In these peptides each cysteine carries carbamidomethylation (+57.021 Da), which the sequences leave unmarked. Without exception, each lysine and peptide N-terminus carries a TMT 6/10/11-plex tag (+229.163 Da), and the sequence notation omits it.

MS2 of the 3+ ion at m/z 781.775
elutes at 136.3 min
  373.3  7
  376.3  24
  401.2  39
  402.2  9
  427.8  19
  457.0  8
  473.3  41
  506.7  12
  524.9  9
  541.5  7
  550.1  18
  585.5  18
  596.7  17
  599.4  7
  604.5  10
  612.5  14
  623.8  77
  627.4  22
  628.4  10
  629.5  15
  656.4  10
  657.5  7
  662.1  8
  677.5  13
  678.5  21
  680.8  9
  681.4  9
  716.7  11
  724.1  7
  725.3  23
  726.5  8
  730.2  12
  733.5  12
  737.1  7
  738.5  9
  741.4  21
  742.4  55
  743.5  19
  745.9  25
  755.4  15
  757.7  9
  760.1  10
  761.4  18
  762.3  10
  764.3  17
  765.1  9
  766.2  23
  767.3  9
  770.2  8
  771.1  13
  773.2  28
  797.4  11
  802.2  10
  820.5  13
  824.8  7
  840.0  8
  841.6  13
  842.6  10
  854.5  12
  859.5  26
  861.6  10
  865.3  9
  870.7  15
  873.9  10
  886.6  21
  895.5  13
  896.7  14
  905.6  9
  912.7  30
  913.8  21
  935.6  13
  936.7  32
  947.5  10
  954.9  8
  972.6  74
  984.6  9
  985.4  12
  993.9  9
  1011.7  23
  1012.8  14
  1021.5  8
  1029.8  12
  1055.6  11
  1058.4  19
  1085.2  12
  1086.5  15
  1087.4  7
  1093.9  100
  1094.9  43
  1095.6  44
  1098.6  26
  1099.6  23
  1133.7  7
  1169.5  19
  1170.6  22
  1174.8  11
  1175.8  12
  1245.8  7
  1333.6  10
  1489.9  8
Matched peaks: 376.3 [y1]; 473.3 [y2]; 629.5 [y3]; 742.4 [y4]; 841.6 [y5]; 912.7 [y6]; 457.0 [y6^2+]; 1011.7 [y7]; 1174.8 [y8]; 1245.8 [y9]; 623.8 [y9^2+]; 1489.9 [y11]; 802.2 [y12^2+]; 401.2 [b2]; 627.4 [b4]; 741.4 [b5]; 854.5 [b6]; 1098.6 [b8]; 550.1 [b8^2+]; 1169.5 [b9]; 585.5 [b9^2+]; 716.7 [b11^2+]; 984.6 [b16^2+]; 612.5 [y3-NH3]; 824.8 [y5-NH3]; 373.3 [a2]; 599.4 [a4]; 402.2 [b2 13C]; 628.4 [b4 13C]; 743.5 [y4 13C]; 913.8 [y6 13C]; 1012.8 [y7 13C]; 1099.6 [b8 13C]
Assignment: GNPENIEDAYVAVIRPK, 99%
Matched intensity: 38% | Bond coverage: 13 of 16 | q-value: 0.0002 | Organism: Homo sapiens | Residues whose order the peaks leave open: G1-N2, P3-E4, E7-D8

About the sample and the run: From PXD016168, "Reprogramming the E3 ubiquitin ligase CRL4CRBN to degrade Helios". The biological source of the sample is Homo sapiens. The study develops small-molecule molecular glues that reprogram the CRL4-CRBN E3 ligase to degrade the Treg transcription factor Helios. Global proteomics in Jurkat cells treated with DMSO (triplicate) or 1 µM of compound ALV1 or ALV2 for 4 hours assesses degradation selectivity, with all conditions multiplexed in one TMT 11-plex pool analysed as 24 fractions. Sample details: run type: fraction series; strain: Jurkat; material: cells; health: T-cell acute lymphoblastic leukemia cell line; time: 4 hours; tmt channels: vehicle (DMSO) x3, ALV1 1 µM, ALV2 1 µM; fraction: 24. Enzyme: trypsin. Run on Orbitrap Fusion Lumos, fragmented with CID. Fragment m/z values are accurate only to about 0.5.